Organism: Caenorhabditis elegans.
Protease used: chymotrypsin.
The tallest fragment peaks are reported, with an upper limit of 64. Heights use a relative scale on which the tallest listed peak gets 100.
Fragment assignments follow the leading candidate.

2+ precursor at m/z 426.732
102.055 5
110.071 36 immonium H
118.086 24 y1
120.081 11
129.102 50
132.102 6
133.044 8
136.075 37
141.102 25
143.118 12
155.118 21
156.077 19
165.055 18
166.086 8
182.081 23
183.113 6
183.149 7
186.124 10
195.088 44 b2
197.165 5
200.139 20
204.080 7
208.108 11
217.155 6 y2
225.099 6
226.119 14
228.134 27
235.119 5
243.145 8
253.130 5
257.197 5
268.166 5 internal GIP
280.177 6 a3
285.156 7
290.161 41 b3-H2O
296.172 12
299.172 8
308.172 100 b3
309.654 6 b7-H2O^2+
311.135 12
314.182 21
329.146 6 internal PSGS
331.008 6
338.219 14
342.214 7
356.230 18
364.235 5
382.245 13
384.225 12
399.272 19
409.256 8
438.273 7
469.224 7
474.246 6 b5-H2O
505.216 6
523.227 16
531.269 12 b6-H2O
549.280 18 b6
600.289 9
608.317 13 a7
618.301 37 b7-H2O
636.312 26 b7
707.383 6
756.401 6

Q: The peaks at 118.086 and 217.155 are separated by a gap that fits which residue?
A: The peaks are 99.069 apart, matching valine (V) with residue mass 99.068.

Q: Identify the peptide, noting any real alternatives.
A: HGIPSGSVV
P(correct): 0.98
Not ruled out: -

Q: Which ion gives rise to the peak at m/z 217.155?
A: m/z 217.155 is identified as y2, representing the last 2 residues (VV), charge 1+.

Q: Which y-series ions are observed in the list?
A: y1 and y2.

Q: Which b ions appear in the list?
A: b2, b3, b6 and b7.

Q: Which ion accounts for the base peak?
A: m/z 308.172 represents b3, namely the first 3 residues (HGI), charge 1+.